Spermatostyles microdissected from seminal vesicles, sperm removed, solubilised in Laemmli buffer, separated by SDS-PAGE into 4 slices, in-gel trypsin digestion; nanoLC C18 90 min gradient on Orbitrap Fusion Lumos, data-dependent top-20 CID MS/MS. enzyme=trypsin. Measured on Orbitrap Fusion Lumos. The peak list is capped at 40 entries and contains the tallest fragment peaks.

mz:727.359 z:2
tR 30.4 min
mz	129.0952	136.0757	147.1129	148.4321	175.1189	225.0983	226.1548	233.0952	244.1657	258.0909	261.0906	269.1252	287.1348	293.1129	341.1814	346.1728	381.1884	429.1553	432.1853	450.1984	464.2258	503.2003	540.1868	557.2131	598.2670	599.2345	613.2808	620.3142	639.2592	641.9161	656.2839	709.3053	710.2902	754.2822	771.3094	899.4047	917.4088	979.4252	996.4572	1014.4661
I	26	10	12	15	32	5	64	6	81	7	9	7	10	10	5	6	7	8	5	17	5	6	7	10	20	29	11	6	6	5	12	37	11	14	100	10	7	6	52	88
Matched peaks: 1014.4661 = y9 | 244.1657 = y2 | 226.1548 = y2-H2O | 996.4572 = b9 | 147.1129 = y1 | 656.2839 = int PC[Carbamidomethyl]GNQV | 557.2131 = int PC[Carbamidomethyl]GNQ | 899.4047 = y8-H2O | 429.1553 = int PC[Carbamidomethyl]GN | 917.4088 = y8 | 620.3142 = y11++ | 979.4252 = b9-NH3 | 341.1814 = y3-H2O
Best candidate: VDPKPC[Carbamidomethyl]GNQVDPK
Match probability: 99%
Elemental formula: C61H100N18O21S
Monoisotopic mass: 1452.7031 Da
Bonds covered: 6 of 12
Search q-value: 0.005
Protein match: PLAT domain-containing protein (g.26297, A0A1B6GYP9)
Precursor neutral mass: 1452.703 Da
Order not fixed by the main ion series: V1-D2, P3-K4, C6-Q9, V10-D11